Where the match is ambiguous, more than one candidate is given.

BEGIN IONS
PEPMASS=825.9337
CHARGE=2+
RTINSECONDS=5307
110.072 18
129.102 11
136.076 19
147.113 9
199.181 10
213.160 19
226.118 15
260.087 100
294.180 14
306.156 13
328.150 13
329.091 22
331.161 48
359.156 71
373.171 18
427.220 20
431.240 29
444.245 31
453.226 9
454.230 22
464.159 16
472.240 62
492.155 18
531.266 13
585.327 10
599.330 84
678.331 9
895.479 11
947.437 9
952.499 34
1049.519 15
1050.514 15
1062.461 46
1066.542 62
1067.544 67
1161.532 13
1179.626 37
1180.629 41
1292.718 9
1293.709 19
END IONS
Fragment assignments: 147.113 y1 +K, 294.180 y2 +F, 431.240 y3 +H, 599.330 y5 +PA, 895.479 y8 +APQ, 952.499 y9 +G, 1066.542 y10 +N, 1179.626 y11 +I, 1292.718 y12 +L, 260.087 b3 +SGD, 359.156 b4 +V, 472.240 b5 +L, 585.327 b6 +I, 129.102 y1-H2O, 1049.519 y10-NH3, 454.230 b5-H2O, 331.161 a4, 444.245 a5, 213.160 internal VL, 226.118 internal PQ, 306.156 internal PAH, 453.226 internal PAHF, 531.266 internal PQPAH, 678.331 internal PQPAHF, 110.072 imm H, 1050.514 y10-NH3 isotope, 1067.544 y10 isotope, 1180.629 y11 isotope
Candidate sequences:
1. SGDVLINGAPQPAHFK | 99%
PTMs: none; Chemical formula: C74H115N21O22; Theoretical neutral mass: 1649.8526 Da; Precursor error: +0.2 ppm; Cleavages seen: 10 of 15; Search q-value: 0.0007; Protein match: Broad substrate specificity ATP-binding cassette transporter ABCG2 (Abcg2, Q7TMS5); Residues: 102-117; Species: Mus musculus; Measured neutral mass: 1649.853 Da; Cleavage: one end was not made by the enzyme; Residues the ladder does not order: S1-D3, A9-Q11, P12-A13

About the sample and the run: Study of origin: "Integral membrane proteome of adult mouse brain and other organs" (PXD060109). Sample source (organism): Mus musculus. Sample conditions: genotype: wild type; material: kidney; extract: integral membrane fraction (carbonate-extracted); time: adult. Digested with trypsin.